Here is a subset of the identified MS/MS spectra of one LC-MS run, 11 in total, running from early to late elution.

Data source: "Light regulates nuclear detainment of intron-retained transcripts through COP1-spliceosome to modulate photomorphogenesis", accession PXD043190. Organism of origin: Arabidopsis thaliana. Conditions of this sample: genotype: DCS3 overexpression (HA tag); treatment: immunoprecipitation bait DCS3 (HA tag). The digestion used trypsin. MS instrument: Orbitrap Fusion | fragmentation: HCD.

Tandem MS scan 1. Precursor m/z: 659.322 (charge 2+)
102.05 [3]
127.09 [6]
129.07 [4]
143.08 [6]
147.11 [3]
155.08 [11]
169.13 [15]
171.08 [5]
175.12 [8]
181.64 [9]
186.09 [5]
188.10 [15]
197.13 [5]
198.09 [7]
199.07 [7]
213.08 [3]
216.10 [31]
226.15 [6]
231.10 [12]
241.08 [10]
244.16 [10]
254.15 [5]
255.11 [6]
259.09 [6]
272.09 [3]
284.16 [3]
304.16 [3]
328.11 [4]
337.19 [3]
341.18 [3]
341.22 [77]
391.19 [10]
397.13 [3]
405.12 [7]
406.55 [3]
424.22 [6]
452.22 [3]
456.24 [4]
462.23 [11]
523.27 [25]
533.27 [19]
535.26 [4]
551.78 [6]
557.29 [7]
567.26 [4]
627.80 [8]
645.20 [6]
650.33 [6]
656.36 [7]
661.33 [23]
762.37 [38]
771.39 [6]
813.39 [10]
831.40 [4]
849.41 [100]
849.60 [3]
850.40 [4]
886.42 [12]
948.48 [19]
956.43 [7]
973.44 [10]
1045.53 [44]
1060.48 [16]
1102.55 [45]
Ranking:
  NTGPVSTQAASER | secure, 99%
PTMs: none
Cleavages seen: 11 of 12
Assigned peaks: 175.12 [y(1)], 304.16 [y(2)], 391.19 [y(3)], 462.23 [y(4)], 533.27 [y(5)], 661.33 [y(6)], 762.37 [y(7)], 849.41 [y(8)], 948.48 [y(9)], 1045.53 [y(10)], 523.27 [y(10)^2+], 1102.55 [y(11)], 551.78 [y(11)^2+], 216.10 [b(2)], 831.40 [y(8)-H2O], 198.09 [b(2)-H2O], 199.07 [b(2)-NH3], 255.11 [b(3)-H2O], 452.22 [b(5)-NH3], 188.10 [a(2)], 127.09 [internal GP-CO], 143.08 [internal AA], 155.08 [internal GP], 169.13 [internal PV-CO], 197.13 [internal PV], 254.15 [internal GPV], 341.18 [internal GPVS], 102.05 [imm E]

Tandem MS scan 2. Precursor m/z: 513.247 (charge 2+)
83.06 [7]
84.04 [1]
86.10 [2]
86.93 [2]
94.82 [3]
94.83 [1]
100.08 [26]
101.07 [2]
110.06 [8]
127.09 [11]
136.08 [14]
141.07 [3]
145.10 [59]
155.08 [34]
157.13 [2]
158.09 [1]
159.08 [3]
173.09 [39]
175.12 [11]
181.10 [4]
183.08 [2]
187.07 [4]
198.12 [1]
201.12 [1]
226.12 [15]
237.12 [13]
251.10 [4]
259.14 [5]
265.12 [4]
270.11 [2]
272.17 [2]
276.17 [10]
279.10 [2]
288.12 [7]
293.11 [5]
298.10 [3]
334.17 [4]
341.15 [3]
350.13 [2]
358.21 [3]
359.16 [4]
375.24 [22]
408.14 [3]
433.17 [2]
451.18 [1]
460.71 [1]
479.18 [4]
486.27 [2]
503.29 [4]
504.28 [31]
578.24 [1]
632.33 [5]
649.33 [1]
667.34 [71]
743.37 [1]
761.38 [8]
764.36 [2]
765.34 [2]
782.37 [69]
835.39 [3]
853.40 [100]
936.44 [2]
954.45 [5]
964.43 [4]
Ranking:
  TYEEGAISR | probable, 90%
PTMs: none
Cleavages seen: 5 of 8
Assigned peaks: 175.12 [y(1)], 375.24 [y(3)], 503.29 [y(5)], 632.33 [y(6)], 761.38 [y(7)], 265.12 [b(2)], 158.09 [y(1)-NH3], 358.21 [y(3)-NH3], 486.27 [y(5)-NH3], 743.37 [y(7)-H2O], 237.12 [a(2)], 84.04 [imm E-H2O], 86.10 [imm L/I], 136.08 [imm Y]

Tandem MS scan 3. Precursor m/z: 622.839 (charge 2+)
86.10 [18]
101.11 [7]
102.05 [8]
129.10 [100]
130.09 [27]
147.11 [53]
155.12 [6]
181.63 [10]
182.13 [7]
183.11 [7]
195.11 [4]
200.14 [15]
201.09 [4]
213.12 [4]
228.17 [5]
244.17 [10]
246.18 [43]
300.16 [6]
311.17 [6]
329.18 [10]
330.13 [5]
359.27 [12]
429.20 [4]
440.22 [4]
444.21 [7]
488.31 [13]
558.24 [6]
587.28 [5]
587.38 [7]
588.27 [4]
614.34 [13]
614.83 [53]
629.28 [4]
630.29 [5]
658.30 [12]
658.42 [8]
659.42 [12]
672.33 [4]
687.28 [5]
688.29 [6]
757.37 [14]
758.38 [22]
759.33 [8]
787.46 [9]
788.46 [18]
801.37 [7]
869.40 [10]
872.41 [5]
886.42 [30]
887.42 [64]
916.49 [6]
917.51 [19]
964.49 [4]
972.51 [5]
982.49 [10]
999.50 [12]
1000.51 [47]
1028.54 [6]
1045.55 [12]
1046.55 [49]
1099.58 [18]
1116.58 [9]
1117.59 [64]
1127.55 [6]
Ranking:
  KAEEEAVEIVK | secure, 99%
PTMs: none
Cleavages seen: 10 of 10
Assigned peaks: 147.11 [y(1)], 246.18 [y(2)], 359.27 [y(3)], 488.31 [y(4)], 587.38 [y(5)], 658.42 [y(6)], 787.46 [y(7)], 916.49 [y(8)], 1045.55 [y(9)], 1116.58 [y(10)], 200.14 [b(2)], 329.18 [b(3)], 658.30 [b(6)], 757.37 [b(7)], 886.42 [b(8)], 999.50 [b(9)], 129.10 [y(1)-H2O], 130.09 [y(1)-NH3], 228.17 [y(2)-H2O], 182.13 [b(2)-H2O], 183.11 [b(2)-NH3], 311.17 [b(3)-H2O], 440.22 [b(4)-H2O], 869.40 [b(8)-NH3], 982.49 [b(9)-NH3], 101.11 [a(1)], 614.34 [p-NH3^2+], 300.16 [internal EAV], 330.13 [internal AEE], 429.20 [internal EEAV], 86.10 [imm L/I], 102.05 [imm E]

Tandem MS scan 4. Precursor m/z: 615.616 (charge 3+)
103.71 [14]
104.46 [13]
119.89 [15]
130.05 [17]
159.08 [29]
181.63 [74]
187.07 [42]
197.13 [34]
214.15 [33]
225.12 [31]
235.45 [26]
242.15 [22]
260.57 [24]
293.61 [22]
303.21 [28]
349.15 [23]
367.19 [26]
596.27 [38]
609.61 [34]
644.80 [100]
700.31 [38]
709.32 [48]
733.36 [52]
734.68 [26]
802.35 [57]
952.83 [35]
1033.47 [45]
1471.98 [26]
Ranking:
  QLGEEGPTGNEWEDRK | probable, 90%
PTMs: none
Cleavages seen: 6 of 15
Assigned peaks: 303.21 [y(2)], 733.36 [y(5)], 367.19 [y(5)^2+], 1033.47 [y(8)], 644.80 [y(11)^2+], 709.32 [y(12)^2+], 802.35 [y(14)^2+], 242.15 [b(2)], 700.31 [y(12)-H2O^2+], 225.12 [b(2)-NH3], 596.27 [b(6)-H2O], 214.15 [a(2)], 609.61 [p-H2O^3+], 159.08 [internal TG], 187.07 [internal GE]

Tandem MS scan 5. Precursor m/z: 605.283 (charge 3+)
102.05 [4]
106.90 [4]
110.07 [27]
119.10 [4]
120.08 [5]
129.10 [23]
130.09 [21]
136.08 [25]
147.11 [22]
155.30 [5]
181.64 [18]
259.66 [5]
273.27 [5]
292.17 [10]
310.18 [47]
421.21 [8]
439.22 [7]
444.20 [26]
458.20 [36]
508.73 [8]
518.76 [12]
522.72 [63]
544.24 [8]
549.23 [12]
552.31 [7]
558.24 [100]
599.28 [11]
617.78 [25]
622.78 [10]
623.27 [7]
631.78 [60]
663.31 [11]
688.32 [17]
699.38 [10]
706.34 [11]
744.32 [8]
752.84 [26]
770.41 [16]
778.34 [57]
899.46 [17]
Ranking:
  RFETEDHEAFIEYK | secure, 99%
PTMs: none
Cleavages seen: 9 of 13
Assigned peaks: 147.11 [y(1)], 310.18 [y(2)], 439.22 [y(3)], 552.31 [y(4)], 699.38 [y(5)], 770.41 [y(6)], 899.46 [y(7)], 518.76 [y(8)^2+], 663.31 [b(5)], 778.34 [b(6)], 458.20 [b(7)^2+], 522.72 [b(8)^2+], 558.24 [b(9)^2+], 631.78 [b(10)^2+], 688.32 [b(11)^2+], 752.84 [b(12)^2+], 129.10 [y(1)-H2O], 130.09 [y(1)-NH3], 292.17 [y(2)-H2O], 421.21 [y(3)-H2O], 549.23 [b(9)-H2O^2+], 622.78 [b(10)-H2O^2+], 623.27 [b(10)-NH3^2+], 599.28 [p-H2O^3+], 102.05 [imm E], 110.07 [imm H], 120.08 [imm F], 136.08 [imm Y]

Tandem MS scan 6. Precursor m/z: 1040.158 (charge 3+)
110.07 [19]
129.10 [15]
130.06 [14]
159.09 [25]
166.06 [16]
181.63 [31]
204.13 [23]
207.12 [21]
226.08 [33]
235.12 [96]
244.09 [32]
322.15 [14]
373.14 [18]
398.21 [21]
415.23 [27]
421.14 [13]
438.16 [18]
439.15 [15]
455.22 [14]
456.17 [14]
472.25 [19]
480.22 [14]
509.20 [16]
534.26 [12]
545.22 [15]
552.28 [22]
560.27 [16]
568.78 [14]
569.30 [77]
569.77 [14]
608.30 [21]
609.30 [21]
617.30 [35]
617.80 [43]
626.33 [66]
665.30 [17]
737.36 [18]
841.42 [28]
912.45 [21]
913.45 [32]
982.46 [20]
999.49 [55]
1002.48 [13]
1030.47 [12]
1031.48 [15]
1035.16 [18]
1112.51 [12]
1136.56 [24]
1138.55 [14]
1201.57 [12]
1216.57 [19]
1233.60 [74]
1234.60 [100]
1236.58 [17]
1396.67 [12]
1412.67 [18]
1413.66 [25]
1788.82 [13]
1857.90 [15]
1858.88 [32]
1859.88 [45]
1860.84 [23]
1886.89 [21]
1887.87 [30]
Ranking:
  ENETALSGPRPMEWSTVPHSASQGPGPNGK | probable, 90%
PTMs: none
Cleavages seen: 14 of 29
Assigned peaks: 204.13 [y(2)], 415.23 [y(4)], 472.25 [y(5)], 569.30 [y(6)], 626.33 [y(7)], 841.42 [y(9)], 912.45 [y(10)], 999.49 [y(11)], 1136.56 [y(12)], 568.78 [y(12)^2+], 1233.60 [y(13)], 617.30 [y(13)^2+], 244.09 [b(2)], 373.14 [b(3)], 545.22 [b(5)], 1412.67 [b(13)], 129.10 [y(1)-H2O], 398.21 [y(4)-NH3], 455.22 [y(5)-NH3], 552.28 [y(6)-NH3], 609.30 [y(7)-NH3], 737.36 [y(8)-NH3], 982.46 [y(11)-NH3], 560.27 [y(12)-NH3^2+], 1216.57 [y(13)-NH3], 608.30 [y(13)-H2O^2+], 226.08 [b(2)-H2O], 456.17 [b(4)-H2O], 207.12 [internal PH-CO], 235.12 [internal PH], 322.15 [internal PHS], 480.22 [internal PHSAS], 110.07 [imm H], 159.09 [imm W], 617.80 [y(13)^2+ isotope], 1234.60 [y(13) isotope], 1413.66 [b(13) isotope]

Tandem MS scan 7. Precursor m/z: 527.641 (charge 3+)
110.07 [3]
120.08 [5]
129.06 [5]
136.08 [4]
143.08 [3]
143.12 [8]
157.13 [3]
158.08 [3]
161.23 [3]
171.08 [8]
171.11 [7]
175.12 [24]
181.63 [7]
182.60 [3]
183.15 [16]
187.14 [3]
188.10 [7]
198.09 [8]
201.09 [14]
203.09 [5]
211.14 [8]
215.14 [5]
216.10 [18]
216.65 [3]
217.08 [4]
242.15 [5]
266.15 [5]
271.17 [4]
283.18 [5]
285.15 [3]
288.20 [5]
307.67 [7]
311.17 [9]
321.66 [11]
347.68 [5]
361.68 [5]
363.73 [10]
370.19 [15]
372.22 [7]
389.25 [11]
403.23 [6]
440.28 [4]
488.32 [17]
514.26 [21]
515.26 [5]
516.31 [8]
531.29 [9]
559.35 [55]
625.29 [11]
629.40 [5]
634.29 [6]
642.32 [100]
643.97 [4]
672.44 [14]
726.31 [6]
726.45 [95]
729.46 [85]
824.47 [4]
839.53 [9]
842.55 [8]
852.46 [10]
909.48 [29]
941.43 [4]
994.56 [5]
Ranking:
  IREDQPLGIAVTLR | secure, 99%
PTMs: none
Cleavages seen: 10 of 13
Assigned peaks: 175.12 [y(1)], 288.20 [y(2)], 389.25 [y(3)], 488.32 [y(4)], 559.35 [y(5)], 672.44 [y(6)], 729.46 [y(7)], 842.55 [y(8)], 514.26 [b(4)], 642.32 [b(5)], 321.66 [b(5)^2+], 370.19 [b(6)^2+], 852.46 [b(7)], 909.48 [b(8)], 271.17 [y(2)-NH3], 372.22 [y(3)-NH3], 625.29 [b(5)-NH3], 361.68 [b(6)-NH3^2+], 824.47 [a(7)], 143.12 [internal LG-CO], 171.11 [internal LG], 183.15 [internal PL-CO], 187.14 [internal TL-CO], 211.14 [internal PL], 215.14 [internal TL], 242.15 [internal GIA]

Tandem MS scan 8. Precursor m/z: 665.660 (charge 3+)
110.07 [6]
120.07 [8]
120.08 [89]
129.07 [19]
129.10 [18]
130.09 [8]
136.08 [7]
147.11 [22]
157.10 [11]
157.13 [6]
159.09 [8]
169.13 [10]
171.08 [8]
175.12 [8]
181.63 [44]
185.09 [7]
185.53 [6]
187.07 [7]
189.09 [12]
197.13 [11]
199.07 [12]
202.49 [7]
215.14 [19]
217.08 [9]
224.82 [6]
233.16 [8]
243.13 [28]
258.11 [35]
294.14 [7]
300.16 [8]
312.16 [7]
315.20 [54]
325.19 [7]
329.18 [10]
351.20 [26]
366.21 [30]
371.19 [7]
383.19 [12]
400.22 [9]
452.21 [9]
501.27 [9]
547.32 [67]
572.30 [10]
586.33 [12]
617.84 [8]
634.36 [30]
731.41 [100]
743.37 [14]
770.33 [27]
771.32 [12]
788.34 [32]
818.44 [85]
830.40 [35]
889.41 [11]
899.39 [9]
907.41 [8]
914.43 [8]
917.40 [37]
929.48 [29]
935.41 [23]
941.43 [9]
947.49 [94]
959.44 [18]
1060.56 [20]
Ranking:
  QSLASEDGFIESPSPVGFK | secure, 99%
PTMs: none
Cleavages seen: 11 of 18
Assigned peaks: 147.11 [y(1)], 351.20 [y(3)], 547.32 [y(5)], 634.36 [y(6)], 731.41 [y(7)], 366.21 [y(7)^2+], 818.44 [y(8)], 947.49 [y(9)], 1060.56 [y(10)], 329.18 [b(3)], 400.22 [b(4)], 788.34 [b(8)], 935.41 [b(9)], 129.10 [y(1)-H2O], 130.09 [y(1)-NH3], 929.48 [y(9)-H2O], 199.07 [b(2)-NH3], 312.16 [b(3)-NH3], 383.19 [b(4)-NH3], 770.33 [b(8)-H2O], 771.32 [b(8)-NH3], 917.40 [b(9)-H2O], 157.10 [internal VG], 169.13 [internal PV-CO], 185.09 [internal SP], 189.09 [internal SE-CO], 197.13 [internal PV], 215.14 [internal IE-CO], 217.08 [internal SE], 243.13 [internal IE], 120.08 [imm F]

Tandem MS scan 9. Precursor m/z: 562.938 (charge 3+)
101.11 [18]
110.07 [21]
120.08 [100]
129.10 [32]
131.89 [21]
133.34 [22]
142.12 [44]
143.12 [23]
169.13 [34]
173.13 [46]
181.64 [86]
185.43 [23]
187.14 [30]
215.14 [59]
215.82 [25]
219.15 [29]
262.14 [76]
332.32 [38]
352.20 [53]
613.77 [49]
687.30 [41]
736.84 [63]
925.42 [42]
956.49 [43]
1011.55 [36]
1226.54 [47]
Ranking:
  LTVFDWDKFTGDDK | probable, 90%
PTMs: none
Cleavages seen: 5 of 13
Assigned peaks: 262.14 [y(2)], 925.42 [y(8)], 1226.54 [y(10)], 613.77 [y(10)^2+], 687.30 [y(11)^2+], 736.84 [y(12)^2+], 215.14 [b(2)], 129.10 [y(1)-H2O], 187.14 [a(2)], 101.11 [imm K], 120.08 [imm F]

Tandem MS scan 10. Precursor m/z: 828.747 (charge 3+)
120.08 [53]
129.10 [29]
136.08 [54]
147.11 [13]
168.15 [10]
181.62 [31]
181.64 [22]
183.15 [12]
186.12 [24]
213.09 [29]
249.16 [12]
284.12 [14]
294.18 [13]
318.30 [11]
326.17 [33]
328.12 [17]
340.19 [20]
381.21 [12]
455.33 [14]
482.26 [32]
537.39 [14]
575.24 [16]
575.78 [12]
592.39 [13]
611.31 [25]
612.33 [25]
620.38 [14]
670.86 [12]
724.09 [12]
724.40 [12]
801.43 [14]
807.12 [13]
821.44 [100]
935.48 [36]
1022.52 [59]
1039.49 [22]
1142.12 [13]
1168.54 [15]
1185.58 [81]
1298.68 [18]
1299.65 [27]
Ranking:
  GKTPLDPDASGFIYSNPIETSFK | secure, 99%
PTMs: none
Cleavages seen: 15 of 22
Assigned peaks: 147.11 [y(1)], 294.18 [y(2)], 381.21 [y(3)], 482.26 [y(4)], 611.31 [y(5)], 724.40 [y(6)], 821.44 [y(7)], 935.48 [y(8)], 1022.52 [y(9)], 1185.58 [y(10)], 1298.68 [y(11)], 186.12 [b(2)], 249.16 [b(5)^2+], 612.33 [b(6)], 1039.49 [b(11)], 1299.65 [b(13)], 129.10 [y(1)-H2O], 1168.54 [y(10)-NH3], 213.09 [internal DP], 284.12 [internal PDA], 326.17 [internal PLD], 328.12 [internal DPD], 340.19 [internal PIE], 120.08 [imm F], 136.08 [imm Y]

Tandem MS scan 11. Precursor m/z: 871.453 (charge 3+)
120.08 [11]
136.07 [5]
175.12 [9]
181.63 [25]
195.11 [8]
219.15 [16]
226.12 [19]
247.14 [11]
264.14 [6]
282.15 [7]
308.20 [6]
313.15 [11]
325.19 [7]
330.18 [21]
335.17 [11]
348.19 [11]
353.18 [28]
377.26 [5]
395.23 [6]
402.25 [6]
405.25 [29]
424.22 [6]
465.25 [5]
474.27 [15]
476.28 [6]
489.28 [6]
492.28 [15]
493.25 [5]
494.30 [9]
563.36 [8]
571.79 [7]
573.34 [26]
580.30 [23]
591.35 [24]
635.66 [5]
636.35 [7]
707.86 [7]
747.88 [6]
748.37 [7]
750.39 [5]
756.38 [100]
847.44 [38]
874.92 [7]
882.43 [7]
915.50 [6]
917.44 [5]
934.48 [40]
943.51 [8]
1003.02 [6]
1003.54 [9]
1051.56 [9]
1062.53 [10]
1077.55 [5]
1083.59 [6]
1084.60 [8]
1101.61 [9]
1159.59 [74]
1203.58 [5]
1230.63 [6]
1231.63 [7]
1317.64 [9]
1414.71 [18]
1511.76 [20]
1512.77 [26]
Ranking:
  FVTYPPPLSVPPSAPQSPNFSGGLR | secure, 99%
PTMs: none
Cleavages seen: 18 of 24
Assigned peaks: 175.12 [y(1)], 402.25 [y(4)], 489.28 [y(5)], 636.35 [y(6)], 750.39 [y(7)], 847.44 [y(8)], 424.22 [y(8)^2+], 934.48 [y(9)], 1062.53 [y(10)], 1159.59 [y(11)], 580.30 [y(11)^2+], 1230.63 [y(12)], 1317.64 [y(13)], 1414.71 [y(14)], 707.86 [y(14)^2+], 1511.76 [y(15)], 756.38 [y(15)^2+], 1003.02 [y(20)^2+], 1051.56 [y(21)^2+], 247.14 [b(2)], 348.19 [b(3)], 915.50 [b(8)], 1101.61 [b(10)], 917.44 [y(9)-NH3], 571.79 [y(11)-NH3^2+], 747.88 [y(15)-NH3^2+], 330.18 [b(3)-H2O], 493.25 [b(4)-H2O], 1083.59 [b(10)-H2O], 219.15 [a(2)], 195.11 [internal PP], 226.12 [internal PQ], 282.15 [internal PPS], 308.20 [internal PPL], 313.15 [internal PQS], 353.18 [internal PPSA], 395.23 [internal PPLS], 405.25 [internal PPPL], 492.28 [internal PPPLS], 494.30 [internal PPLSV], 591.35 [internal PPPLSV], 120.08 [imm F], 136.07 [imm Y], 748.37 [y(15)-NH3^2+ isotope], 1084.60 [b(10)-H2O isotope], 1231.63 [y(12) isotope], 1512.77 [y(15) isotope]